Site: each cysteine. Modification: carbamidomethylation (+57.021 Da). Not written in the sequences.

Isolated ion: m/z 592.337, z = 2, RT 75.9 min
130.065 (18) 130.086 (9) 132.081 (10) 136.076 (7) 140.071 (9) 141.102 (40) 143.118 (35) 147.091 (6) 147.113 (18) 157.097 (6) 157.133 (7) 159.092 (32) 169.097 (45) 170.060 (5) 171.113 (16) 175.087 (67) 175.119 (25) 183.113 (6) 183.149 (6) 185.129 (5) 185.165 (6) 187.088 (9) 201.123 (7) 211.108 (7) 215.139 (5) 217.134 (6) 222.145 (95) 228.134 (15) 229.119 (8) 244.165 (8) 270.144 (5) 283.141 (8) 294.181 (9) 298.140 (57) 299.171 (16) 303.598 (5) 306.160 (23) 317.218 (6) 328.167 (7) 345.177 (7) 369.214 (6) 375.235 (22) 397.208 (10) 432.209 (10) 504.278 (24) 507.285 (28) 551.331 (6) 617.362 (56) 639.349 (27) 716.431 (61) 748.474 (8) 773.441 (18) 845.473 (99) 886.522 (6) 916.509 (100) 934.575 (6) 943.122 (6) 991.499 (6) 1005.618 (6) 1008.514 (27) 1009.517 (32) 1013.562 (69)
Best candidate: AVPAEVLESIR
P(correct): 99%
Also possible: none
Modified residues: none
Elemental formula: C52H90N14O17
Calculated monoisotopic mass: 1182.6608 Da
Backbone bonds with an ion: 8 of 10
Organism: Cajanus cajan
Observed mass: 1182.659 Da
Order not shown by the fragments: A1-V2, S9-I10
Annotated peaks: 916.509 (y8); 845.473 (y7); 1013.562 (y9); 716.431 (y6); 298.140 (internal-PAE); 617.362 (y5); 169.097 (internal-PA); 141.102 (internal-PA-CO); 143.118 (a2); 507.285 (y9++); 175.119 (y1); 504.278 (y4); 375.235 (y3); 171.113 (b2); 397.208 (internal-VPAE); 229.119 (internal-EV); 201.123 (internal-SI); 211.108 (internal-EV-H2O); 183.113 (internal-SI-H2O)

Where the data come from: Organism of origin: Cajanus cajan. Leaf protein extraction, FASP digestion with trypsin, C18 stage-tip cleanup, LC-MS/MS on Q Exactive HF. The sample: material: leaf. The sample was digested using trypsin. Measurements were performed with Q Exactive HF as the instrument.